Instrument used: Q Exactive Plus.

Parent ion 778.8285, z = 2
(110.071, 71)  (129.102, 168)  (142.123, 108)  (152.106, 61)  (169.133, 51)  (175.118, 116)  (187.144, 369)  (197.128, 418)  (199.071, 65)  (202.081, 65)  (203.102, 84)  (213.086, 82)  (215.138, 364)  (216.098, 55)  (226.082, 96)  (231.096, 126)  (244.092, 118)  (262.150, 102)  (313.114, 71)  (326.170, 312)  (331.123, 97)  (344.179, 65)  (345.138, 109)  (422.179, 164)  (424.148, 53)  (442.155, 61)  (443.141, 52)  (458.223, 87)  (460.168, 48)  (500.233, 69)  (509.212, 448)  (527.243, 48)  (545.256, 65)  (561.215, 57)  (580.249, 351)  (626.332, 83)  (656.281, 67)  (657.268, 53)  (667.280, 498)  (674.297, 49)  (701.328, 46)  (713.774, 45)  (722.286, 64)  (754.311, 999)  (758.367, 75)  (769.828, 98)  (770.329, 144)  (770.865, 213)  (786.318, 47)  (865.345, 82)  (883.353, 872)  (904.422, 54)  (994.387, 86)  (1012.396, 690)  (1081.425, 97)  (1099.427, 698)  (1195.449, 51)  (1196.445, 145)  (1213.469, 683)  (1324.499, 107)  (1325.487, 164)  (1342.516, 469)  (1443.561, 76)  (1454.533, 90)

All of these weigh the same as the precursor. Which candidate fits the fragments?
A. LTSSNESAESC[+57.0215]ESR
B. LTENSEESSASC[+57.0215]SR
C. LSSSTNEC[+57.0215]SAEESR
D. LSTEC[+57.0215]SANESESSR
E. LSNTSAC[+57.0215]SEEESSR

B, i.e. LTENSEESSASC[+57.0215]SR. Match counts for b and y ions: 6 for A, 19 for B, 5 for C, 4 for D and 4 for E.

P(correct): 0.99
Fragment matches:
  754.311 y7
  883.353 y8
  1099.427 y10
  1012.396 y9
  1213.469 y11
  667.280 y6
  1342.516 y12
  509.212 y4
  197.128 b2-H2O
  187.144 a2
  215.138 b2
  580.249 y5
  326.170 b3-H2O
  422.179 y3
  1325.487 y12-NH3
  1196.445 y11-NH3
  770.329 p-H2O++ iso1
  231.096 TE internal
  244.092 EN internal
  175.118 y1
  345.138 TEN internal
  1324.499 y12-H2O
  262.150 y2
  769.828 p-H2O++
  1081.425 y10-H2O
  331.123 ENS internal
  226.082 EN-H2O internal
  458.223 b4
  994.387 y9-H2O
  203.102 TE-CO internal
  213.086 TE-H2O internal
  865.345 y8-H2O
  1443.561 y13
  313.114 ENS-H2O internal
  656.281 b6-H2O
  344.179 b3
  545.256 b5
  202.081 NS internal
  722.286 y13++
  216.098 EN-CO internal
  657.268 b6-NH3
  1195.449 y11-H2O
  674.297 b6
  527.243 b5-H2O
  460.168 ENSE internal
  786.318 b7-NH3
  713.774 y13-NH3++